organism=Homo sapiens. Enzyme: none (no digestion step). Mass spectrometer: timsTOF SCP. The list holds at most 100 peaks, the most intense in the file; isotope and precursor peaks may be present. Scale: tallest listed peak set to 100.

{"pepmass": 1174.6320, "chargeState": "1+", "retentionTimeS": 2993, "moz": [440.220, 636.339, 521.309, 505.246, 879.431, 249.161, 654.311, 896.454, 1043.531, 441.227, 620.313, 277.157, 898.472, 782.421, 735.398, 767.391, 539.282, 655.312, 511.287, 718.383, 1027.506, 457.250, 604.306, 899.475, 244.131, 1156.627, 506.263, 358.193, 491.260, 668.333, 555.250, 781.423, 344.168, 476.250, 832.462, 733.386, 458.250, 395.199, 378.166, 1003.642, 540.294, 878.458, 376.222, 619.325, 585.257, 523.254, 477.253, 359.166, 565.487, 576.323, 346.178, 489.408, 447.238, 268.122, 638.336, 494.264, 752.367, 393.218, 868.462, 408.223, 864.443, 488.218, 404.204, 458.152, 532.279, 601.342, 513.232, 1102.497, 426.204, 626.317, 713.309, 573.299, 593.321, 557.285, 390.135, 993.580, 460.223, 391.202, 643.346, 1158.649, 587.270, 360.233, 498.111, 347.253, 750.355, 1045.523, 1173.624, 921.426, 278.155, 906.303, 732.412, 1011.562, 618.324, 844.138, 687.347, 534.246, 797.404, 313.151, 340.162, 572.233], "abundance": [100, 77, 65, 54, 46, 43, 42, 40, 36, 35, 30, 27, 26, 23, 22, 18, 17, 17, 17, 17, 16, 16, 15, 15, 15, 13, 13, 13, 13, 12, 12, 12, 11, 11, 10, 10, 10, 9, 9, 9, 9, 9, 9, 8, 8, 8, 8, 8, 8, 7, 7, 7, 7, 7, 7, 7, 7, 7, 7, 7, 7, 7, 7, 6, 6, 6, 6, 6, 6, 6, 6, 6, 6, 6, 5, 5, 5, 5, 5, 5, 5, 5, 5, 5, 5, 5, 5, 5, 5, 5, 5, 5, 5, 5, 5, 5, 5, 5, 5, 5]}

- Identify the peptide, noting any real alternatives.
  * YLYVDKNFI (0.99)

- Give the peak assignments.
  internal DK	244.131
a2	249.161
b2	277.157
b2 13C	278.155
internal LYV	376.222
internal YVD	378.166
y3	393.218
b3	440.220
b3 13C	441.227
internal VDKN	457.250
internal VDKN 13C	458.250
internal LYVD	491.260
internal DKNF	505.246
internal YVDK	506.263
a4	511.287
y4	521.309
b4	539.282
b4 13C	540.294
y5-H2O	618.324
y5-NH3	619.325
a5	626.317
y5	636.339
b5	654.311
b5 13C	655.312
y6-NH3	718.383
y6	735.398
b6	782.421
a7	868.462
b7-H2O	878.458
b7-NH3	879.431
b7	896.454
y7	898.472
y7 13C	899.475
y8	1011.562
b8	1043.531
prec-H2O	1156.627